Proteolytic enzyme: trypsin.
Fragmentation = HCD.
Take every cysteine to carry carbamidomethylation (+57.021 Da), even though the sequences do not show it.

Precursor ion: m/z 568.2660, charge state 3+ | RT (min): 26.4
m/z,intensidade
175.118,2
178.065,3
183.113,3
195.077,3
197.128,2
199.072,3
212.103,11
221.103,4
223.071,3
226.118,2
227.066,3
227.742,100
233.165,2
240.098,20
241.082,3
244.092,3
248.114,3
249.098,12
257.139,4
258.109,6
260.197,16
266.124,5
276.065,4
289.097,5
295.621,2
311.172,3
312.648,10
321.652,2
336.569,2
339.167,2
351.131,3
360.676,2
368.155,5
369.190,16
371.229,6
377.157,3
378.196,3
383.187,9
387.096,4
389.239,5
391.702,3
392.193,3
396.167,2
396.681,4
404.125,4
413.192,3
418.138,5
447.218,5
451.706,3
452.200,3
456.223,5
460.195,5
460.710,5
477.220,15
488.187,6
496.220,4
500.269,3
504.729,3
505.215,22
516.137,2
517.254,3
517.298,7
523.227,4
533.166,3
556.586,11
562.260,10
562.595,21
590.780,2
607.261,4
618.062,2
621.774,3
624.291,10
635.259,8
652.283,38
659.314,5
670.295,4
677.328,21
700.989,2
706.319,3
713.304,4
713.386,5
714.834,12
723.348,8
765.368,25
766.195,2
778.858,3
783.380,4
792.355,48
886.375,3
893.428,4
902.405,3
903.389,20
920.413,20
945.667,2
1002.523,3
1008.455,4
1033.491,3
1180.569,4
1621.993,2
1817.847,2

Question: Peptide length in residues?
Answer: 13 residues.

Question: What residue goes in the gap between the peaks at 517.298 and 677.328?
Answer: A difference of 160.030 is observed; it matches cysteine (C) with carbamidomethylation, residue mass 160.031.

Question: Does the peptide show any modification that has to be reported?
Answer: Nope.

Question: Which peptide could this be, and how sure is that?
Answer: EQQHFLQDCQELK
Chance of being right: 0.99

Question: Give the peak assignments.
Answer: 260.197 (y2) | 389.239 (y3) | 517.298 (y4) | 677.328 (y5) | 339.167 (y5++) | 792.355 (y6) | 396.681 (y6++) | 920.413 (y7) | 460.710 (y7++) | 1033.491 (y8) | 517.254 (y8++) | 1180.569 (y9) | 590.780 (y9++) | 659.314 (y10++) | 723.348 (y11++) | 258.109 (b2) | 523.227 (b4) | 670.295 (b5) | 783.380 (b6) | 392.193 (b6++) | 456.223 (b7++) | 371.229 (y3-H2O) | 500.269 (y4-NH3) | 902.405 (y7-H2O) | 903.389 (y7-NH3) | 451.706 (y7-H2O++) | 452.200 (y7-NH3++) | 714.834 (y11-NH3++) | 240.098 (b2-H2O) | 241.082 (b2-NH3) | 368.155 (b3-H2O) | 505.215 (b4-H2O) | 652.283 (b5-H2O) | 765.368 (b6-H2O) | 383.187 (b6-H2O++) | 893.428 (b7-H2O) | 447.218 (b7-H2O++) | 1008.455 (b8-H2O) | 504.729 (b8-H2O++) | 713.304 (b11-H2O++) | 562.260 (precursor-H2O+++) | 562.595 (precursor-NH3+++) | 244.092 (internal-QD) | 266.124 (internal-QH) | 276.065 (internal-DC) | 289.097 (internal-CQ) | 404.125 (internal-QDC) | 413.192 (internal-QHF) | 418.138 (internal-CQE) | 533.166 (internal-DCQE)